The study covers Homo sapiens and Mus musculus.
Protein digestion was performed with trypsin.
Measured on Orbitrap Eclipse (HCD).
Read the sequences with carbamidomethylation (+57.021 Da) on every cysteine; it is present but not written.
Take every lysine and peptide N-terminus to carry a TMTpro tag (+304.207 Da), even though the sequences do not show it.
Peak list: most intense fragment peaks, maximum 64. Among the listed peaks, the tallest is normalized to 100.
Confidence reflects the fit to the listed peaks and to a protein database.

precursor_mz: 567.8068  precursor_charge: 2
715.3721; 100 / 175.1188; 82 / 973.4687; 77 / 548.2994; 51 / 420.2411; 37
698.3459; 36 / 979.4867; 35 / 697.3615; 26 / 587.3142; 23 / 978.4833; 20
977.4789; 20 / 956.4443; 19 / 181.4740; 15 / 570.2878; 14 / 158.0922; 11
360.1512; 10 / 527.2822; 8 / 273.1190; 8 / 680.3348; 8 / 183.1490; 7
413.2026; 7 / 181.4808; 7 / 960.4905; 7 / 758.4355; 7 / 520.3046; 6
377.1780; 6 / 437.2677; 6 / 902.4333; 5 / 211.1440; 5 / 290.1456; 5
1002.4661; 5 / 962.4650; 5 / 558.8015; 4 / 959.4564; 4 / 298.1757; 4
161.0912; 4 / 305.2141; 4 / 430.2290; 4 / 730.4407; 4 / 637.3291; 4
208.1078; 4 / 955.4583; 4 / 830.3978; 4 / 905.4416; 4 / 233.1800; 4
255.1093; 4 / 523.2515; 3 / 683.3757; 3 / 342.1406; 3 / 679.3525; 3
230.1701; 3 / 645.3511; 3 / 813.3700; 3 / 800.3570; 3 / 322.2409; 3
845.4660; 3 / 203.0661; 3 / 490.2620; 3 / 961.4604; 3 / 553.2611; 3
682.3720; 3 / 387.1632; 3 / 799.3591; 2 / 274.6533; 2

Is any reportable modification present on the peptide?
Nope.

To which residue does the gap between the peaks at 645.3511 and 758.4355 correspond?
Subtraction gives 113.0844, which matches the residue mass of leucine or isoleucine (L/I) (113.0841).

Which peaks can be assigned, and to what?
175.1188 = y1 +R, 290.1456 = y2 +D, 377.1780 = y3 +S, 490.2620 = y4 +L, 587.3142 = y5 +P, 715.3721 = y6 +Q, 420.2411 = b1 +D, 548.2994 = b2 +Q, 645.3511 = b3 +P, 758.4355 = b4 +L, 845.4660 = b5 +S, 960.4905 = b6 +D, 158.0922 = y1-NH3, 273.1190 = y2-NH3, 360.1512 = y3-NH3, 570.2878 = y5-NH3, 697.3615 = y6-H2O, 698.3459 = y6-NH3, 520.3046 = a2, 730.4407 = a4, 558.8015 = precursor-H2O(2+), 183.1490 = PL-CO internal, 203.0661 = SD internal, 211.1440 = PL internal, 298.1757 = PLS internal, 413.2026 = PLSD internal, 305.2141 = cleaved tag

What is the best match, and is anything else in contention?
{"DQPLSDR": "99%"}

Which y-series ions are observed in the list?
y1, y2, y3, y4, y5 and y6.

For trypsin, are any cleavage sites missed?
No missed sites.

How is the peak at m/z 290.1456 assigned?
Peak m/z 290.1456 -> y2: the last 2 residues (DR), charge 1+.

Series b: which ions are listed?
b1, b2, b3, b4, b5 and b6.